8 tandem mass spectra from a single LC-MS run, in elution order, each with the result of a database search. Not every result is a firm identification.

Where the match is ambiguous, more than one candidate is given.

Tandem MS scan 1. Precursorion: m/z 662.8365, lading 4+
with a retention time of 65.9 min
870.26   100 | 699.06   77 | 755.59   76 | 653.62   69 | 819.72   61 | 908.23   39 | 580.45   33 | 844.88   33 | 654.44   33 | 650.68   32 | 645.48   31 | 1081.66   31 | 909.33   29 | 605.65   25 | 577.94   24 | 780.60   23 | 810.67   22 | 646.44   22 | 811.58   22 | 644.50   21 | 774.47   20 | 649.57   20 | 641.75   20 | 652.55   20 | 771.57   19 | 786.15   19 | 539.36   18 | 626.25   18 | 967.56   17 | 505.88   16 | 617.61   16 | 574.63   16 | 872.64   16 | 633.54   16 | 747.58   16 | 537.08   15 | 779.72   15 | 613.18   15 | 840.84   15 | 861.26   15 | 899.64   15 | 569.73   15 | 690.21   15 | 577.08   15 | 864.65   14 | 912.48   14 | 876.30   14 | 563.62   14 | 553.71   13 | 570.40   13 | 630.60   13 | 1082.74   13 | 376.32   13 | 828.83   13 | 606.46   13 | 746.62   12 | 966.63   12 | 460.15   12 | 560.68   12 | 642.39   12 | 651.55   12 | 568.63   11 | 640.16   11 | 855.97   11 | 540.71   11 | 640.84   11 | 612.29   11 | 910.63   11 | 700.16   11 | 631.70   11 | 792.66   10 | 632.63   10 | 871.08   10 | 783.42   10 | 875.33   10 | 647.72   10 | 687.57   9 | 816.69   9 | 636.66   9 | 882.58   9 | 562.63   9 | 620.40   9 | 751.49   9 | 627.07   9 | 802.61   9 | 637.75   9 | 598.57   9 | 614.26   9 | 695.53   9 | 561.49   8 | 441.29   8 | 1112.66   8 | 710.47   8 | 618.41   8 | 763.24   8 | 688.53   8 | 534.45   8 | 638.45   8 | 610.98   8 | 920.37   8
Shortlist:
1) YKQFQDVTQLNQGVVSDYHIHK via the M+1 peak	0.60
2) YKQFQDVTQLN(deam)QGVVSDYHIHK	0.25
3) YKQFQDVTQLNQ(deam)GVVSDYHIHK	0.05
A deamidated peptide is hard to tell from a heavier isotope of the unmodified one.
From protein: Deoxynucleoside kinase (NWMN_0519, A0A0H3KB53) | Protein positions: 80-101
Ion assignments, taking the likeliest candidate:
mz,ion
870.26,y15++
699.06,y12++
755.59,y13++
819.72,y14++
580.45,y15+++
747.58,b12++
534.45,y4

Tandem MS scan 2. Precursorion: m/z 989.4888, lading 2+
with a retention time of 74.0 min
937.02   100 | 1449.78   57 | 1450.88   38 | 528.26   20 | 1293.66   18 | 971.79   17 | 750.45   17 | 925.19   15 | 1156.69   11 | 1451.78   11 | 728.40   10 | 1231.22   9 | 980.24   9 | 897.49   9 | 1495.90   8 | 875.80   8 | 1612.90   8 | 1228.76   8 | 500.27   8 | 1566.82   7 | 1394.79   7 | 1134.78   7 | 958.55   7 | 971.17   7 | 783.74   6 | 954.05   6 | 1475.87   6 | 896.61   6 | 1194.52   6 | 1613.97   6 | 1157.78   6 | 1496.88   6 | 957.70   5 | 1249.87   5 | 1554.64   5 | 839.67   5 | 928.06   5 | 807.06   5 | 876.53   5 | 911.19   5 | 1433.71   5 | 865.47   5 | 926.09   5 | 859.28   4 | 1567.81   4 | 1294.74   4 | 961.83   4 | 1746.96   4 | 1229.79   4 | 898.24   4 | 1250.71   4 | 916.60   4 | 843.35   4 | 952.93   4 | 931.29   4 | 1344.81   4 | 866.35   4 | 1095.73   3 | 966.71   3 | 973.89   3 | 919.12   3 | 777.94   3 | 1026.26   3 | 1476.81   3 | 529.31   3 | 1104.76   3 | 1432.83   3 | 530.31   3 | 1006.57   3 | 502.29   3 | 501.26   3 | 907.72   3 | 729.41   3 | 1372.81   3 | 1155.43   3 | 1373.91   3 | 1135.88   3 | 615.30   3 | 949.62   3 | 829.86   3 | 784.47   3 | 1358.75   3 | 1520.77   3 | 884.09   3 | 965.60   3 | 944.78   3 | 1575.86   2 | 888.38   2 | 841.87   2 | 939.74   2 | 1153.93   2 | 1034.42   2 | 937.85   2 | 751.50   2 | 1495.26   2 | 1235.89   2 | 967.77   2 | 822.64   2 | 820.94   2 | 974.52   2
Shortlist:
1) VGAHYPSMYQDLIVNNR via the M+1 peak	0.99
Modifications: none | Matched intensity: 31% | Cleavages seen: 7 of 16 | From protein: 2-dehydropantoate 2-reductase (apbA, A0A0H3KAD7) | Protein positions: 252-268
Ion assignments:
mz,ion
1449.78,y12
1450.88,y12 isotope
528.26,b5
971.79,y8
728.40,y6
980.24,p-H2O++
875.80,y14++
1612.90,y13
500.27,a5
1475.87,b13
1613.97,y13 isotope
1344.81,b12-H2O
1476.81,b13 isotope
529.31,b5 isotope
1432.83,y12-NH3
1006.57,b9
502.29,y4
729.41,y6 isotope
615.30,y5

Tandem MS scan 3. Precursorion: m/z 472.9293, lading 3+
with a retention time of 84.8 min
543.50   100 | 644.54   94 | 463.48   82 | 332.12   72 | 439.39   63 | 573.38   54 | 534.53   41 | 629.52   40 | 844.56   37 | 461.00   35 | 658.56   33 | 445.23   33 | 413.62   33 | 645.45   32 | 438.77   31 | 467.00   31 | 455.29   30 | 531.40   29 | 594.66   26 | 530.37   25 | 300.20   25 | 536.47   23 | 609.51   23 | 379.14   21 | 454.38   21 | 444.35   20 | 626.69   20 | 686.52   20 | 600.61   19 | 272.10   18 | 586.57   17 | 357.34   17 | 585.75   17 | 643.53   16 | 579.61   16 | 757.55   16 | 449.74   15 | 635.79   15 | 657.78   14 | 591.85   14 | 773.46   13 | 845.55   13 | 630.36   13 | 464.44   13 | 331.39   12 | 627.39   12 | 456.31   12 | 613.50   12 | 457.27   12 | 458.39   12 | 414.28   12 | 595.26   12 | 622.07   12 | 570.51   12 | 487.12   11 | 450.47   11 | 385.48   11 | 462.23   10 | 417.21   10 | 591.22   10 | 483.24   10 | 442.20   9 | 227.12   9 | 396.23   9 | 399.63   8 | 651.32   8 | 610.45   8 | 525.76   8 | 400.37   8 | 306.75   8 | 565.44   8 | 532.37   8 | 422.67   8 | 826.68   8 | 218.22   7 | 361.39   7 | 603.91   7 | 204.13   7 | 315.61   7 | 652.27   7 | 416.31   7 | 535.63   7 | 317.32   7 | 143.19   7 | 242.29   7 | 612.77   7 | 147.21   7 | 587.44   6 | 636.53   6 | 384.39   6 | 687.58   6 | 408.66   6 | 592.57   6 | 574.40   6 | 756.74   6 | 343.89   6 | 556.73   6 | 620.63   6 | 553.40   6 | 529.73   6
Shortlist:
1) M(ox)SDLKGT(-h2o)LELLAK	0.75
2) M(ox)SD(-h2o)LKGTLELLAK	0.10
3) something else	0.15
The doubt is over which residue is modified.
Ion assignments, taking the likeliest candidate:
mz,ion
463.48,b4
573.38,y5
534.53,y10++
844.56,b8
467.00,p-H2O+++
444.35,y4
686.52,y6
600.61,b11++
635.79,y12++ or b12++
845.55,b8 isotope
464.44,b4 isotope
331.39,y3
385.48,y7++
826.68,y8
218.22,y2
147.21,y1
687.58,y6 isotope
343.89,y6++

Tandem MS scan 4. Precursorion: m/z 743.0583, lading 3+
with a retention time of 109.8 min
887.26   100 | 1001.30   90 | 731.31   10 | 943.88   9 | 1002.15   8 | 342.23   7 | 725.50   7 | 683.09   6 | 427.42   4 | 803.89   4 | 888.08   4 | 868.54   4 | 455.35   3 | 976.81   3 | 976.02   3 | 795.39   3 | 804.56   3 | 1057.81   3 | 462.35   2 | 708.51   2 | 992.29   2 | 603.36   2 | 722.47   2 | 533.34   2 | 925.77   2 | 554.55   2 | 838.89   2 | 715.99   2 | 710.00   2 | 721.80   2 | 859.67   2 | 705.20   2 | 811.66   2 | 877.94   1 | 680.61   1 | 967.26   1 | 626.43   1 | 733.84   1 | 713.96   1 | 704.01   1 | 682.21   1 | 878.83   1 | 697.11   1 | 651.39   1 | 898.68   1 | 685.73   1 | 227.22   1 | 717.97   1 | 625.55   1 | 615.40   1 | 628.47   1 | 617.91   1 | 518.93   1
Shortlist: not identified

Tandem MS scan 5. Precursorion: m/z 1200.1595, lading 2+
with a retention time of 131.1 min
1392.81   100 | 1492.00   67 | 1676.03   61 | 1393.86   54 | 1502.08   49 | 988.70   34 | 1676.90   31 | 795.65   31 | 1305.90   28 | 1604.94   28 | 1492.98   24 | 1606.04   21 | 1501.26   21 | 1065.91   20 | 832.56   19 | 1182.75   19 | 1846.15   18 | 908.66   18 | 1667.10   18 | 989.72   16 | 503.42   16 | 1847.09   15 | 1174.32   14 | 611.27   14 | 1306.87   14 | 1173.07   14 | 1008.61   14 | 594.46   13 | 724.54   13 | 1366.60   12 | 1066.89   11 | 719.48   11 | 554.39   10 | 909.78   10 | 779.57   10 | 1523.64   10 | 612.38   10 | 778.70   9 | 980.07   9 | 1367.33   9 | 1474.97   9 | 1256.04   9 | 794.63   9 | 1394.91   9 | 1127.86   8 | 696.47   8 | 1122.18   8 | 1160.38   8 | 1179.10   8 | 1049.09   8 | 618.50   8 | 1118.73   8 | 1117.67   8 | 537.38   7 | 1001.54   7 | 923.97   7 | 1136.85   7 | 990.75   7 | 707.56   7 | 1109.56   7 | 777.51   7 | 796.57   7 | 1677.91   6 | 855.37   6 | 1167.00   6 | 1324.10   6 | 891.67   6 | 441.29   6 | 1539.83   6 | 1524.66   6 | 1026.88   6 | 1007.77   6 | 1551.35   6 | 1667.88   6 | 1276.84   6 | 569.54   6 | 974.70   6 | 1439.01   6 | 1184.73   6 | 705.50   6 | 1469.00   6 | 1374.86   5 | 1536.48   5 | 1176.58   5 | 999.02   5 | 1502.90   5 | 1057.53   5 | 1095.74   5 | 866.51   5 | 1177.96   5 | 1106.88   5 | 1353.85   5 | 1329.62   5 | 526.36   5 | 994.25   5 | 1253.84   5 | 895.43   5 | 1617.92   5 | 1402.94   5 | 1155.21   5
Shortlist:
1) (cam)-VLNGLGIALVSTSEGVITDKEAR	0.70
2) something else	0.30
Ion assignments:
mz,ion
1392.81,y13
1492.00,y14
1676.03,y16
1393.86,y13 isotope
988.70,y9
1676.90,y16 isotope
795.65,b8
1305.90,y12
1604.94,y15
1492.98,y14 isotope
1606.04,y15 isotope
1065.91,y21++
832.56,y7
1846.15,y18
908.66,b9
503.42,y4
1847.09,y18 isotope
1306.87,y12 isotope
1008.61,y20++
594.46,b6-NH3
724.54,b7
719.48,y6
554.39,b5
909.78,b9 isotope
778.70,b8-NH3
980.07,y19++
696.47,a7
1122.18,y22++
618.50,y5
1117.67,y10
537.38,b5-NH3
707.56,b7-NH3
777.51,b8-H2O
796.57,b8 isotope
891.67,b9-NH3
441.29,b4
1007.77,b10
1469.00,b15
1374.86,y13-H2O
1177.96,b12-H2O
526.36,a5

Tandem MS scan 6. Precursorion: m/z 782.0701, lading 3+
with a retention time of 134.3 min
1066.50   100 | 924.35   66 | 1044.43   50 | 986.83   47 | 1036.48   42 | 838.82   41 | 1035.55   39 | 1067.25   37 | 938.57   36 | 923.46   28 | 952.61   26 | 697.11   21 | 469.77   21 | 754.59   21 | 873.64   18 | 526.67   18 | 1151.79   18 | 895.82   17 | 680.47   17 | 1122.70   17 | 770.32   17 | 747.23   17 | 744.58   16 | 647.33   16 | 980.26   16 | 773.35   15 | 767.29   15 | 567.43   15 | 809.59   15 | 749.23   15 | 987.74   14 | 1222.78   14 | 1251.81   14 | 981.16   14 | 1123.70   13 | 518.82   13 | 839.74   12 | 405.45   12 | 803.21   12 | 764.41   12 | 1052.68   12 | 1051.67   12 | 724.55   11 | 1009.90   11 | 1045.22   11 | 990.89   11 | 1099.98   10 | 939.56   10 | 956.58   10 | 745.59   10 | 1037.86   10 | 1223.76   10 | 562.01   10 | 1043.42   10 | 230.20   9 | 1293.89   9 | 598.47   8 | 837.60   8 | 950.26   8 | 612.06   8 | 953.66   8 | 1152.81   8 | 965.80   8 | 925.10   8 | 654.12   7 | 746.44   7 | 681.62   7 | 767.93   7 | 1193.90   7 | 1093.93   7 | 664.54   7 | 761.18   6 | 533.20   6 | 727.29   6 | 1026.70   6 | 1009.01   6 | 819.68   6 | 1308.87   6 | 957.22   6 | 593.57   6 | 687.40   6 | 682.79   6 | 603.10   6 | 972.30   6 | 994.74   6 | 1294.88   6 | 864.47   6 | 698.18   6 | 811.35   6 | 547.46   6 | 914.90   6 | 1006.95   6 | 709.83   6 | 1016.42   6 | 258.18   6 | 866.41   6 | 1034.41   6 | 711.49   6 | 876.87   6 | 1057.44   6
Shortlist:
1) (cam)-TVQDIKDHVEAVDIMLDAFK	0.60
2) something else	0.40
Ion assignments:
mz,ion
924.35,b16-H2O++ or b16-NH3++
1044.43,y18++
952.61,y8
697.11,b12++
754.59,b13++
1122.70,y10
744.58,y13++
647.33,b11++
980.26,y17++
1222.78,b10
1251.81,y11
1123.70,y10 isotope
1051.67,y9
990.89,b17++
1099.98,b19++
1223.76,b10 isotope
562.01,y10++
230.20,a2
837.60,y7
612.06,b10++
953.66,y8 isotope
547.46,b9++
258.18,b2

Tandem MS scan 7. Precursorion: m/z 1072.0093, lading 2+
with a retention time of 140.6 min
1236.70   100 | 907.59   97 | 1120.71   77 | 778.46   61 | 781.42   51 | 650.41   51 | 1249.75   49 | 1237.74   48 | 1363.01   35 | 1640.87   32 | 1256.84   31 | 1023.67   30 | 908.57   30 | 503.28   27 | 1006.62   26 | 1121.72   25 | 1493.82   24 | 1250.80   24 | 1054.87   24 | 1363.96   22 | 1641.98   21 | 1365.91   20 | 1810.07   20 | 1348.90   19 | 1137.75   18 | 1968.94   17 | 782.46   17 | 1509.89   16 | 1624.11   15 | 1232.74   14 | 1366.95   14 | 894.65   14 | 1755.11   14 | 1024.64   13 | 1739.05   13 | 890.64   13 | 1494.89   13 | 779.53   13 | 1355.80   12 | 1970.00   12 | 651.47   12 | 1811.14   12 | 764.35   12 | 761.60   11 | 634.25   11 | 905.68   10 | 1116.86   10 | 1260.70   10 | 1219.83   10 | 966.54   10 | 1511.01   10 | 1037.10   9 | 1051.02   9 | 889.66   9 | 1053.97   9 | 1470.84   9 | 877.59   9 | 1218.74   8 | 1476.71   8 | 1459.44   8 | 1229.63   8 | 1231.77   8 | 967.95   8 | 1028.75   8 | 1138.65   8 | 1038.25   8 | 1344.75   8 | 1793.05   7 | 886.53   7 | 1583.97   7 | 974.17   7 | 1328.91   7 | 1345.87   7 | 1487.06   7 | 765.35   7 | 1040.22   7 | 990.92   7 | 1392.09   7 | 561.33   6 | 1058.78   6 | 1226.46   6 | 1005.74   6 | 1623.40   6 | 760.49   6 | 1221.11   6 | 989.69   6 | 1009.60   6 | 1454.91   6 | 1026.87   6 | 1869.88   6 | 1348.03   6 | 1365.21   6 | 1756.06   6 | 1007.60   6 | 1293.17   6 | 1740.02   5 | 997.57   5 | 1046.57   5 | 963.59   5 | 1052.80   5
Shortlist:
1) (cam)-YIADNFLENVEQFNDVR	0.65
2) something else	0.35
Ion assignments:
mz,ion
1236.70,b10
907.59,y7
1120.71,y9
778.46,y6
781.42,b6
650.41,y5
1249.75,y10
1237.74,b10 isotope
1363.01,y11
1640.87,b13
1023.67,b8
908.57,y7 isotope
503.28,y4
1006.62,y8
1121.72,y9 isotope
1493.82,b12
1250.80,y10 isotope
1363.96,y11 isotope
1641.98,b13 isotope
1365.91,b11
1810.07,y15
1137.75,b9
1968.94,b16
782.46,b6 isotope
1509.89,y12
1624.11,y13
1232.74,y10-NH3
1366.95,b11 isotope
894.65,b7
1755.11,b14
1024.64,b8 isotope
1739.05,y14
1494.89,b12 isotope
779.53,y6 isotope
1970.00,b16 isotope
651.47,y5 isotope
1811.14,y15 isotope
764.35,b6-NH3
761.60,y6-NH3
634.25,b5
905.68,y15++
1219.83,b10-NH3
1511.01,y12 isotope
877.59,b7-NH3
1218.74,b10-H2O
1476.71,b12-NH3
1231.77,y10-H2O
1138.65,b9 isotope
1344.75,y11-H2O
1793.05,y15-NH3
765.35,b6-NH3 isotope
1005.74,b8-H2O
760.49,y6-H2O
989.69,y8-NH3
1869.88,b15
1756.06,b14 isotope
1007.60,y8 isotope
1740.02,y14 isotope

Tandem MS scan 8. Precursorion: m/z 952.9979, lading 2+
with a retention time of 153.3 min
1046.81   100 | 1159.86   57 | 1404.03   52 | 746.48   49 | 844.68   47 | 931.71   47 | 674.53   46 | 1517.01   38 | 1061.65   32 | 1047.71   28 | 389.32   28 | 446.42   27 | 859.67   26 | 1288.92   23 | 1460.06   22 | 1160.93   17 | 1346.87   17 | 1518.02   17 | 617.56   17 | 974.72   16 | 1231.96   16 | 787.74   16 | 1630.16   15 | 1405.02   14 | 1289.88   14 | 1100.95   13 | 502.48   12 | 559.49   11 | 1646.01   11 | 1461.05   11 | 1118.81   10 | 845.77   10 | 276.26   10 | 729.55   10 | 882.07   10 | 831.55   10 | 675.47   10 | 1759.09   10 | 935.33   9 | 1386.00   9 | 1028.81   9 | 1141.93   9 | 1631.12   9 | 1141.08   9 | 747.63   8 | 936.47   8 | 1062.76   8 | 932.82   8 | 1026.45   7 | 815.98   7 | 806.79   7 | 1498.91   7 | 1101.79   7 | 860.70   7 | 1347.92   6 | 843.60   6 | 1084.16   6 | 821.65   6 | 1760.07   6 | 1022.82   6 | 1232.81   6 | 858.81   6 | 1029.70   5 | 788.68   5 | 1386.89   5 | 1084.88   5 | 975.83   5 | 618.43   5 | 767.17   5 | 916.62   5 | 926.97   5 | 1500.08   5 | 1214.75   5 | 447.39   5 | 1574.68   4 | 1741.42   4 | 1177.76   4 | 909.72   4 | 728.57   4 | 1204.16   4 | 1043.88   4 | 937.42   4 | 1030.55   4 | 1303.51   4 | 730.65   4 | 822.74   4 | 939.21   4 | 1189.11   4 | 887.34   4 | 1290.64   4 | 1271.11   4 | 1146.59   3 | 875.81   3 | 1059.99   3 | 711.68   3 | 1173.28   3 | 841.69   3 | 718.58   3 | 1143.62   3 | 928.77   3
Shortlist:
1) (cam)-FAILDEIDSGLDIDALK	0.75
2) something else	0.25
Ion assignments:
mz,ion
1046.81,y10
1159.86,y11
1404.03,y13
746.48,b6
844.68,y8
931.71,y9
674.53,y6
1517.01,y14
1061.65,b9
1047.71,y10 isotope
389.32,b3
446.42,y4
859.67,b7
1288.92,y12
1460.06,b13
1160.93,y11 isotope
1346.87,b12
1518.02,y14 isotope
617.56,b5
974.72,b8
1231.96,b11
787.74,y7
1630.16,y15
1405.02,y13 isotope
1289.88,y12 isotope
502.48,b4
559.49,y5
1646.01,b15
1461.05,b13 isotope
1118.81,b10
845.77,y8 isotope
276.26,b2
831.55,a7
675.47,y6 isotope
1759.09,b16
1386.00,y13-H2O
1028.81,y10-H2O
1631.12,y15 isotope
747.63,b6 isotope
1062.76,b9 isotope
932.82,y9 isotope
1498.91,y14-H2O
860.70,b7 isotope
1347.92,b12 isotope
1760.07,b16 isotope
1232.81,b11 isotope
788.68,y7 isotope
975.83,b8 isotope
618.43,b5 isotope
447.39,y4 isotope
728.57,b6-H2O
1043.88,b9-H2O
841.69,b7-H2O
718.58,a6

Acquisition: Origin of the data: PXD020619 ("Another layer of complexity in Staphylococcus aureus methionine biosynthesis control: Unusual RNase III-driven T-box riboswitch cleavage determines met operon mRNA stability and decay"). The sample originates from Staphylococcus aureus subsp. aureus str. Newman. Sample conditions: strain: Newman; material: cells; medium: chemically defined medium without methionine; treatment: methionine addition after methionine deprivation; dose: 10 mM methionine; time: 60 min after methionine addition; method: Orbitrap Elite, label-free. Protease: trypsin. The technique used to fragment the peptides was CID. Fragments were measured at unit resolution, so match them within 0.5 m/z.